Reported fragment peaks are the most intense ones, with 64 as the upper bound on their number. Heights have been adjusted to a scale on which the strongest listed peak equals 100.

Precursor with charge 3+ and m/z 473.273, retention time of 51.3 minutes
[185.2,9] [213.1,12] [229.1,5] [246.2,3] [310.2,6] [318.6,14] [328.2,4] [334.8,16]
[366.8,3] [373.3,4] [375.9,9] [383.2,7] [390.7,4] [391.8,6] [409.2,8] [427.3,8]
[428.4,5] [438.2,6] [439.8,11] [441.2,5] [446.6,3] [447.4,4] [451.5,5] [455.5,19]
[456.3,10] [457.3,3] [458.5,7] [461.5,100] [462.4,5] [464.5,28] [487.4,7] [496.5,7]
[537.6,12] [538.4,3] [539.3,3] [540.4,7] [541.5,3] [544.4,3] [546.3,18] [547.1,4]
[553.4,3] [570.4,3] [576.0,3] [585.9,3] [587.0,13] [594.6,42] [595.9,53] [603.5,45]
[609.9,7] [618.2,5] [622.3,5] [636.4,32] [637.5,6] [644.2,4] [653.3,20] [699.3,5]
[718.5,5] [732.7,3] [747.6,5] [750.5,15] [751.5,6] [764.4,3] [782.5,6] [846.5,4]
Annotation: 310.2 is y2 +YK; 438.2 is y3 +Q; 636.4 is y5 +PT; 318.6 is y5++; 750.5 is y6 +N; 375.9 is y6++; 439.8 is y7++ +Q; 603.5 is y10++ +TII; 653.3 is y11++ +V; 213.1 is b2 +IV; 427.3 is b4 +TI; 540.4 is b5 +I; 334.8 is b6++ +Q; 782.5 is b7 +N; 594.6 is y10-H2O++; 409.2 is b4-H2O; 185.2 is a2; 541.5 is b5 isotope; 637.5 is y5 isotope; 751.5 is y6 isotope
Ranking:
  IVTIIQNPTQYK (99%)
Elemental formula: C65H108N16O19
Theoretical neutral mass: 1416.7977 Da
Explained intensity: 41%
Bond coverage: 8 of 11
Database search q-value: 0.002
Measured neutral mass: 1416.797 Da

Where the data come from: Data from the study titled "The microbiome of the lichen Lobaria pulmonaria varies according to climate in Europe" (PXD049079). The study asks whether the bacterial microbiome of the lung lichen Lobaria pulmonaria varies with long-term climate, short-term weather, sampling season and fungal or algal genotype. Lichen thalli from sites in several climatic regions were analysed by gel-based metaproteomics, with a differential comparison between Sub-Atlantic Lowland and Alpine regions. The peptides come from proteins digested with trypsin. Note that the data were acquired on LTQ Orbitrap Elite with CID fragmentation. MS2 resolution: low (0.5 m/z tolerance).